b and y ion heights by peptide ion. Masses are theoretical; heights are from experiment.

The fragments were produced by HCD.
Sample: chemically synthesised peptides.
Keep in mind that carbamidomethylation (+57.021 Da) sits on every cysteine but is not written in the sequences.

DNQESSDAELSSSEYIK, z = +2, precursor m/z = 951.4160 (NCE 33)
813.399; 999 (y7)
926.483; 923 (y8)
1415.654; 903 (y13)
230.077; 613 (b2)
1126.563; 550 (y10)
358.136; 516 (b3)
1055.526; 485 (y9)
726.367; 480 (y6)
1328.622; 444 (y12)
1241.590; 401 (y11)
147.113; 379 (y1)
423.260; 328 (y3)
1544.696; 315 (y14)
487.178; 259 (b4)
639.335; 253 (y5)
552.303; 249 (y4)
260.197; 212 (y2)
976.349; 155 (b9)

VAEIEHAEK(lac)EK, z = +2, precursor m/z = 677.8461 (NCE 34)
813.410; 999 (y6)
300.155; 857 (b3)
171.113; 839 (b2)
942.453; 827 (y7)
676.351; 684 (y5)
628.312; 607 (y10++)
147.113; 506 (y1)
1055.537; 422 (y8)
592.793; 404 (y9++)
476.271; 396 (y3)
1184.579; 379 (y9)
605.314; 350 (y4)
407.209; 318 (y6++)
528.272; 289 (y8++)
879.421; 282 (b8)
1255.616; 176 (y10)
276.155; 172 (y2)
679.341; 156 (b6)
1208.579; 150 (b10)
471.730; 149 (y7++)
1079.537; 133 (b9)
750.378; 128 (b7)
413.239; 56 (b4)
540.272; 41 (b9++)
542.282; 37 (b5)

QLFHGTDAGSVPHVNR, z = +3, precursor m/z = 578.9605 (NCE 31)
622.342; 999 (y5)
311.675; 751 (y5++)
175.119; 277 (y1)
263.148; 260 (y4++)
525.289; 194 (y4)
388.230; 157 (y3)
674.326; 114 (b13++)
242.150; 86 (b2)
605.302; 85 (y12++)
389.218; 75 (b3)
673.832; 62 (y13++)
289.162; 56 (y2)
1014.464; 50 (b10)
799.373; 42 (b7)
1113.532; 35 (b11)
507.736; 34 (b10++)
361.209; 33 (y6++)
721.410; 33 (y6)
433.236; 31 (y8++)
1210.585; 30 (b12)
865.464; 30 (y8)
468.754; 27 (y9++)
936.501; 25 (y9)
747.366; 24 (y14++)
870.410; 23 (b8)
927.432; 22 (b9)
684.346; 21 (b6)
808.442; 19 (y7)
1209.597; 15 (y12)
404.725; 12 (y7++)
723.860; 8 (b14++)
1152.576; 8 (y11)
583.299; 7 (b5)
576.791; 7 (y11++)
1051.528; 4 (y10)